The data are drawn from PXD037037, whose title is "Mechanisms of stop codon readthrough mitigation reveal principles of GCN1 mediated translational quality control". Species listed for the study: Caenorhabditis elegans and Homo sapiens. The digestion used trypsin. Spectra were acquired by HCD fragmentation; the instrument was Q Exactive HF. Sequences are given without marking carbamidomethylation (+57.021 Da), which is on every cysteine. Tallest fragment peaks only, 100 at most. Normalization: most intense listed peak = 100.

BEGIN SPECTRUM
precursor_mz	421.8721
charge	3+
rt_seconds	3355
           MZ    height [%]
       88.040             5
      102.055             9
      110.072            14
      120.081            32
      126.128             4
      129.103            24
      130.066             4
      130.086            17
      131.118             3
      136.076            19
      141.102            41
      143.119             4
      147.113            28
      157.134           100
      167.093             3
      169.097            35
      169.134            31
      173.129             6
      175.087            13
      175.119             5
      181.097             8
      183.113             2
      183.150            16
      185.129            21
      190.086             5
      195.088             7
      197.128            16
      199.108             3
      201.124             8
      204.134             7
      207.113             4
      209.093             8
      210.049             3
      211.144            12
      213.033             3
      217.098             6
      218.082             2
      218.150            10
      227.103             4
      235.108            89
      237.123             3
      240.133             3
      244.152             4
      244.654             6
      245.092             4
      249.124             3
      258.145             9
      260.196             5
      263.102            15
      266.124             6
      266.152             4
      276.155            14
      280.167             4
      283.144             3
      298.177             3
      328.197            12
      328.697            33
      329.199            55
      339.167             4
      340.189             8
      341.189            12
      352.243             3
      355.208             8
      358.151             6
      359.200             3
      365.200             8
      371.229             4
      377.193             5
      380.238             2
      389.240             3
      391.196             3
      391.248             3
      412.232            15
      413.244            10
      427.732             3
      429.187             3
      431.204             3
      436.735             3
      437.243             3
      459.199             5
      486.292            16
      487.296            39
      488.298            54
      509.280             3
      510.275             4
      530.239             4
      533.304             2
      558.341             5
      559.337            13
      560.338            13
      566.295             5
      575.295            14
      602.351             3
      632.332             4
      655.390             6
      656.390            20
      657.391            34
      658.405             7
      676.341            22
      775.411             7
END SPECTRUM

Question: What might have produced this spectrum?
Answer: DFEPVTYGHAK
P(correct): 0.99

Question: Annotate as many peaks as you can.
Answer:
147.113: y1 +K
218.150: y2 +A
355.208: y3 +H
412.232: y4 +G
575.295: y5 +Y
676.341: y6 +T
775.411: y7 +V
436.735: y8 2+ +P
263.102: b2 +DF
129.103: y1-H2O
130.086: y1-NH3
201.124: y2-NH3
427.732: y8-H2O 2+
245.092: b2-H2O
88.040: a1
235.108: a2
266.124: GHA internal
280.167: PVT-H2O internal
298.177: PVT internal
358.151: YGH internal
429.187: YGHA internal
459.199: TYGH internal
102.055: immonium E
110.072: immonium H
120.081: immonium F
136.076: immonium Y

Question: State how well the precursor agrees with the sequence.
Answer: Calc. m/z 421.8717, error +1.0 ppm.